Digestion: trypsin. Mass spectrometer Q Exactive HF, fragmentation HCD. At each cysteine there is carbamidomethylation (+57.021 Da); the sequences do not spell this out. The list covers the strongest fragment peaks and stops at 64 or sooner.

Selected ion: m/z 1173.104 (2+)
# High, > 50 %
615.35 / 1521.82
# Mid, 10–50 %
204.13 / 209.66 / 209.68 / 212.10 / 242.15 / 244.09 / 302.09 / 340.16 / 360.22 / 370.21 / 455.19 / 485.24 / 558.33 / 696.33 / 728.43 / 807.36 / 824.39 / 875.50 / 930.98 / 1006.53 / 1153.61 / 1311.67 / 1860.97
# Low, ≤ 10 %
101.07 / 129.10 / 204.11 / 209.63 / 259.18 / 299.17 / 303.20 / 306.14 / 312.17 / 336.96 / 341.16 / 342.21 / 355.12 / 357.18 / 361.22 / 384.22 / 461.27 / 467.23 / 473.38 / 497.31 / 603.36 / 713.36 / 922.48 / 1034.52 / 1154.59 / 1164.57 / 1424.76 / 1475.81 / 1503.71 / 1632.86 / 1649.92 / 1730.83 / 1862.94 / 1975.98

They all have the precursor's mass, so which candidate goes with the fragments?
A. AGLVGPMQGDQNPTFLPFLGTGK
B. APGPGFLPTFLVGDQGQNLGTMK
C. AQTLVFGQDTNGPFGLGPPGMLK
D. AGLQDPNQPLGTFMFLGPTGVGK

Chosen: D (AGLQDPNQPLGTFMFLGPTGVGK). b and y ions matched to peaks: 2 for A, 0 for B, 0 for C and 23 for D.

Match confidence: secure, 99%
Marked peaks:
| m/z | ion |
|---|---|
| 101.07 | a2 |
| 129.10 | y1-18 |
| 204.13 | y2 |
| 212.10 | PN internal |
| 242.15 | b3 |
| 244.09 | QD internal |
| 299.17 | GLQ internal |
| 303.20 | y3 |
| 340.16 | PNQ internal |
| 342.21 | y4-18 |
| 357.18 | LQD internal |
| 360.22 | y4 |
| 370.21 | b4 |
| 455.19 | QDPN internal |
| 461.27 | y5 |
| 467.23 | b5-18 |
| 485.24 | b5 |
| 558.33 | y6 |
| 615.35 | y7 |
| 696.33 | b7 |
| 728.43 | y8 |
| 807.36 | b8-17 |
| 824.39 | b8 |
| 875.50 | y9 |
| 922.48 | y18-17^2 |
| 930.98 | y18^2 |
| 1006.53 | y10 |
| 1034.52 | b10 |
| 1153.61 | y11 |
| 1164.57 | parent-17^2 |
| 1311.67 | y13 |
| 1424.76 | y14 |
| 1521.82 | y15 |
| 1632.86 | y16-17 |
| 1730.83 | b16 |
| 1860.97 | y18 |
| 1975.98 | y19 |